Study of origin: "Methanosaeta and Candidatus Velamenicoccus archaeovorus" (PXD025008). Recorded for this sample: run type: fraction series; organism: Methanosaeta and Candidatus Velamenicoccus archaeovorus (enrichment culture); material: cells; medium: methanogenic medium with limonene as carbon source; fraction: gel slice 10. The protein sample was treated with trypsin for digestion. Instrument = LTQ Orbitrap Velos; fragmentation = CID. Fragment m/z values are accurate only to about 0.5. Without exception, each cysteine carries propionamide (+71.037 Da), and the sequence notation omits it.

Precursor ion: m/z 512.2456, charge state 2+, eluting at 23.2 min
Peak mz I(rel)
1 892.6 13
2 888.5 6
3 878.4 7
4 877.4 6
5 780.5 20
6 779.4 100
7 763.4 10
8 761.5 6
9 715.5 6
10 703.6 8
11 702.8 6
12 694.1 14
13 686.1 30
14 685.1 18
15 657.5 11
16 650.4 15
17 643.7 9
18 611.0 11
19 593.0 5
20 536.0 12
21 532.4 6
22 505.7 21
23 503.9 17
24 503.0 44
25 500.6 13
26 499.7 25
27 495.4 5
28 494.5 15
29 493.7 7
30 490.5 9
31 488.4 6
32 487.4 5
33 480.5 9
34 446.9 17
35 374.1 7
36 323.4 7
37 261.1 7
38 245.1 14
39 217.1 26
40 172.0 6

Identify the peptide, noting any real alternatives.
MIEM[Oxidation]ELNK, 99%

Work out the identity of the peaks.
mz,ion
217.1,a2
245.1,b2
261.1,y2
446.9,y7^2
503.0,precursor-H2O^2
650.4,y5
761.5,y6-H2O
763.4,b6
779.4,y6
780.5,y6 13C
877.4,b7
892.6,y7

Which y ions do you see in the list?
y2, y5, y6 and y7.